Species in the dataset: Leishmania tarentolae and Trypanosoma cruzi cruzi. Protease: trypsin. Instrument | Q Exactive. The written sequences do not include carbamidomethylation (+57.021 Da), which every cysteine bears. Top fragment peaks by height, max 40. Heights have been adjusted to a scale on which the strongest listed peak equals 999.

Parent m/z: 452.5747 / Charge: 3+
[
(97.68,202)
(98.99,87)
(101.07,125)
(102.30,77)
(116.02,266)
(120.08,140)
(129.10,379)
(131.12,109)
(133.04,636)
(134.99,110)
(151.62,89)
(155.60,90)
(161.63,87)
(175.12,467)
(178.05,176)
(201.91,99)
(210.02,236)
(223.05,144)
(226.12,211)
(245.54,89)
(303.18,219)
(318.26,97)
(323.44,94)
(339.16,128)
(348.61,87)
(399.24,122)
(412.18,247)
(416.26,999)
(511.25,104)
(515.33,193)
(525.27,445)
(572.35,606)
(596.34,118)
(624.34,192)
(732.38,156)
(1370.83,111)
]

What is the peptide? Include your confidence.
LPQADVCGVLQR, 0.99

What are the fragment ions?
101.07 imm(Q) | 133.04 imm(C(cam)) | 175.12 y1+ | 226.12 int PQ | 303.18 y2+ | 399.24 y3-NH3+ | 412.18 int PQAD | 416.26 y3+ | 515.33 y4+ | 525.27 b5+ | 572.35 y5+ | 596.34 a6+ | 624.34 b6+ | 732.38 y6+

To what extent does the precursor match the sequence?
Calc. m/z 452.5748, error -0.3 ppm.

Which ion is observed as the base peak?
m/z 416.26 corresponds to y3+, i.e. the last 3 residues (LQR), charge 1+.

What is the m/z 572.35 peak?
The ion y5+ gives the peak at m/z 572.35; it corresponds to the last 5 residues (GVLQR), charge 1+.

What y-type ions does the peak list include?
y1, y2, y3, y4, y5 and y6.